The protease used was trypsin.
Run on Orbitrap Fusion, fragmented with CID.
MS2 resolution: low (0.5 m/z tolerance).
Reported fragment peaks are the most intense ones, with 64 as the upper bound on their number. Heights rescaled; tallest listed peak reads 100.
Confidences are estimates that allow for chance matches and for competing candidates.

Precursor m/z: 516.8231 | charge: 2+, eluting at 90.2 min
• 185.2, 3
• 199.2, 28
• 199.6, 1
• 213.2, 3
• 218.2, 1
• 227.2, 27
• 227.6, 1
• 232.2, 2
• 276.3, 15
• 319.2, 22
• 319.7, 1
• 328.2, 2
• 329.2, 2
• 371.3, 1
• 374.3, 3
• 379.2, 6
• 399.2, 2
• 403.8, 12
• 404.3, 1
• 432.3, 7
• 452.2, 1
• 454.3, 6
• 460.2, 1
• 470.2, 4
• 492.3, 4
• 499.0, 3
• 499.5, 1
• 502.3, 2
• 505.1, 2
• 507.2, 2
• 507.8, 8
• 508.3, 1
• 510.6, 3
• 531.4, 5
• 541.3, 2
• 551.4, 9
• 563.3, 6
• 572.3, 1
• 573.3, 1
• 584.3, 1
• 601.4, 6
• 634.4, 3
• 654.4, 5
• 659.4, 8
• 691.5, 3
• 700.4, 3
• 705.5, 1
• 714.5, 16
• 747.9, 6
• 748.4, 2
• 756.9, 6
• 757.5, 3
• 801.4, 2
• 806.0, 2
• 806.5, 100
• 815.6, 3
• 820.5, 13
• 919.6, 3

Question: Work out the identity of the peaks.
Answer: a2 (199.2) | y2 (218.2) | b2 (227.2) | y3 (319.2) | b3 (374.3) | y7++ (403.8) | y4 (432.3) | b4 (502.3) | y5 (531.4) | b5 (601.4) | y6 (659.4) | b6 (714.5) | y7 (806.5) | b7 (815.6) | y8 (919.6)

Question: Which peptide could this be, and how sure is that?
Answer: LIFQVLTAK
Probability correct: 0.99